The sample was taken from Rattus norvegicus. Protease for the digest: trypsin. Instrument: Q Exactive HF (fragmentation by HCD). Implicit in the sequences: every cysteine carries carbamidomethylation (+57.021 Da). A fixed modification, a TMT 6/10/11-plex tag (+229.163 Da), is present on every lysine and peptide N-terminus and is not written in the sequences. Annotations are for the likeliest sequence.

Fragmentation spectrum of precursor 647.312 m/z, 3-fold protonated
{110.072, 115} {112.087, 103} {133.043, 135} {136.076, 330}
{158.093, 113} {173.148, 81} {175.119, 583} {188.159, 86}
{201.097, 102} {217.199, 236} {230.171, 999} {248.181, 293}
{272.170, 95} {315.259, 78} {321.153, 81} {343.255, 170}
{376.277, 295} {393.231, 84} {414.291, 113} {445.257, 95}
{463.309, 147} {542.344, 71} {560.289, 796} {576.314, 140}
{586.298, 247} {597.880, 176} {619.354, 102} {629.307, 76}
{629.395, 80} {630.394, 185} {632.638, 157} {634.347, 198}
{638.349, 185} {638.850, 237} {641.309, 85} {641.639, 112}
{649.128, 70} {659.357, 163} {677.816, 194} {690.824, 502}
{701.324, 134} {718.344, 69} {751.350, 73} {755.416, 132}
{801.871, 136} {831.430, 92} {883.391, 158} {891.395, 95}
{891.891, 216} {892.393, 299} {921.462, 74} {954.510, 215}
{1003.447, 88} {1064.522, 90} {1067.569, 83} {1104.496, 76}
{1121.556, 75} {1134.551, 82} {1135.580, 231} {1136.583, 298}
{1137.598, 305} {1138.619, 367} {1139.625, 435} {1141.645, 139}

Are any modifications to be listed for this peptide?
Nope.

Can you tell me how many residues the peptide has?
13 residues in total.

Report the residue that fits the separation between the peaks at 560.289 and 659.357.
That is a gap of 99.068, so it matches valine (V) (residue mass 99.068).

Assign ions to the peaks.
175.119: y1 +R
586.298: y4 +FTY
701.324: y5 +D
690.824: y10²⁺
445.257: b2 +SQ
560.289: b3 +D
659.357: b4 +V
677.816: b9²⁺
751.350: b10²⁺ +F
801.871: b11²⁺ +T
883.391: b12²⁺ +Y
158.093: y1-NH3
321.153: y2-NH3
1003.447: y7-NH3
1104.496: y8-NH3
641.309: p-H2O³⁺
641.639: p-NH3³⁺
112.087: imm R-NH3
133.043: imm C(cam)
136.076: imm Y
230.171: intact tag

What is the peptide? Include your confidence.
SQDVCTYRDFTYR
Estimated confidence: 99%
Could also be: n/a

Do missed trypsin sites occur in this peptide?
1 missed, following R8.